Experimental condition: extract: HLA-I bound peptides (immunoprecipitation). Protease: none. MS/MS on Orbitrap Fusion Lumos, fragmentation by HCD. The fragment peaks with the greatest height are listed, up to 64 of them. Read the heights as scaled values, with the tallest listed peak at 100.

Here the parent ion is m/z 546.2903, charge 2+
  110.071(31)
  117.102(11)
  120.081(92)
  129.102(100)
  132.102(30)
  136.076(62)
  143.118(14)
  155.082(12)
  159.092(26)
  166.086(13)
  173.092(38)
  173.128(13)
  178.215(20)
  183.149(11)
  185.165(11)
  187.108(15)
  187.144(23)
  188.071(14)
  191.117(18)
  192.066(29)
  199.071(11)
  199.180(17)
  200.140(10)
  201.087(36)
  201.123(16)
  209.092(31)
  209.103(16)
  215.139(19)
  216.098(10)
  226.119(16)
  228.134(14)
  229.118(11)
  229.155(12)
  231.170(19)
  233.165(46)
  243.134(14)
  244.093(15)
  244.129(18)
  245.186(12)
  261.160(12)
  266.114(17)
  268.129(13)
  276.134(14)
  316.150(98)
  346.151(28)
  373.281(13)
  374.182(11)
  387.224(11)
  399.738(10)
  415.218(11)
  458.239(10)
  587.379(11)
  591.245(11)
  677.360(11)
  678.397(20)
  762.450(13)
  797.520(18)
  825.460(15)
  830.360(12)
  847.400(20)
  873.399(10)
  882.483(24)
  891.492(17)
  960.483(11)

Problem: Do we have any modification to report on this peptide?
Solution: Modifications to report: none.

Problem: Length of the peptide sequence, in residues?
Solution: The peptide has 9 residues.

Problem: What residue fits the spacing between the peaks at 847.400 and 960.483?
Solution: A difference of 113.083 is observed; it matches leucine or isoleucine (L/I), residue mass 113.084.

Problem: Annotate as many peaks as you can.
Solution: 132.102 (y1), 245.186 (y2), 373.281 (y3), 762.450 (y6), 891.492 (y7), 201.087 (b2), 591.245 (b5), 847.400 (b7), 960.483 (b8), 830.360 (b7-NH3), 173.092 (a2), 120.081 (imm(F))

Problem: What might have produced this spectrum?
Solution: AEENFQKLL [0.99]

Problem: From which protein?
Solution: Antiviral innate immune response effector IFIT1 (IFIT1, P09914), residues 359 to 367.

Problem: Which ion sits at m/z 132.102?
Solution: Identity of m/z 132.102: y1 - the last residue (L), charge 1+.

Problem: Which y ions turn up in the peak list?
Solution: y1, y2, y3, y6 and y7.